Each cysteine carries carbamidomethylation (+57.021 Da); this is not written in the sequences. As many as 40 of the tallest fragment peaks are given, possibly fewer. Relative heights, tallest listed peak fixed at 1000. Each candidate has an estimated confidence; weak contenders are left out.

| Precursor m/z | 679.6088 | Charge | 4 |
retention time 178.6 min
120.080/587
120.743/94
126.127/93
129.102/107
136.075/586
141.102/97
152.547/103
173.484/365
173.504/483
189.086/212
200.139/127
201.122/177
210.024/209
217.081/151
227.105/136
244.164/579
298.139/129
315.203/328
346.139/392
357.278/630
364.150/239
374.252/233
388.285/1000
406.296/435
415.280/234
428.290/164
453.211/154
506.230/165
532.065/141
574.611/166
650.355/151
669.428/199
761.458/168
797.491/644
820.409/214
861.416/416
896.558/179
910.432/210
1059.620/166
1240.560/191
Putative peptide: DTFAATASQLHSNVVNYVQQILAPK
Reliability: high
Elemental formula: C121H191N33O38
Matched intensity: 44%
Bond coverage: 10 of 24
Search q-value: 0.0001
Protein match: Aminopeptidase B (Rnpep, Q8VCT3)
Measured neutral mass: 2714.406 Da
Order taken from the database: D1-T2, T6-N16, Q20-I21, P24-K25
Explained peaks:
120.080	Imm-F
129.102	y1-H2O
136.075	Imm-Y
189.086	a2
217.081	b2
244.164	y2
315.203	y3
346.139	b3-H2O
364.150	b3
428.290	y4
506.230	b5
669.428	y6
797.491	y7
896.558	y8
910.432	b17²⁺
1059.620	y9

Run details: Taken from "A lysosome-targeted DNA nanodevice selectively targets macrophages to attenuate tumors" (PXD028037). Derived from Mus musculus. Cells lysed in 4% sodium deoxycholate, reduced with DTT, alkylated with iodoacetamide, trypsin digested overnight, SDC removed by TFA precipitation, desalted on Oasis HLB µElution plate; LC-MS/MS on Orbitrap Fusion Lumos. The digesting enzyme was trypsin. Run on Orbitrap Fusion Lumos, fragmented with HCD.